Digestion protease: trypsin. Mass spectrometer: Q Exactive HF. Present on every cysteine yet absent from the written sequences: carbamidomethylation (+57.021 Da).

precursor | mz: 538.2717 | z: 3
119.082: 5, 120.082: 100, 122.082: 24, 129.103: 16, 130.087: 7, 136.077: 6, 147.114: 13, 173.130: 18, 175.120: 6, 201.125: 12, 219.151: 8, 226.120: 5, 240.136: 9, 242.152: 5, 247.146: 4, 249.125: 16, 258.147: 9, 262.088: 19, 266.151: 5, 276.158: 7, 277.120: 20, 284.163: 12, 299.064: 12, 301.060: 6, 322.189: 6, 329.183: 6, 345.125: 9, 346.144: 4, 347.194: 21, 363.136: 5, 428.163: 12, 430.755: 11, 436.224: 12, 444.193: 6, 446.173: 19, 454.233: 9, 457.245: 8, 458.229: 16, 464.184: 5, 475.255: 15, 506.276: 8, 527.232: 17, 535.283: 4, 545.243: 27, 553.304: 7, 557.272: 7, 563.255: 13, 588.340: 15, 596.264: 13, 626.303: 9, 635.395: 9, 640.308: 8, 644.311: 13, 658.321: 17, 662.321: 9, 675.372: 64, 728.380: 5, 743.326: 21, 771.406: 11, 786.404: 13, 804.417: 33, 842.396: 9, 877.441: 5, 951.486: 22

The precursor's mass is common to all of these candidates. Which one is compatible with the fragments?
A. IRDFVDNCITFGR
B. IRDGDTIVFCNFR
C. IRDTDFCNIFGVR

Answer: B

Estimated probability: 0.99
Annotated peaks:
y1 175.120
y2 322.189
y4 596.264
y5 743.326
y6 842.396
b5 557.272
b6 658.321
b7 771.406
b6-H2O 640.308
immonium F 120.082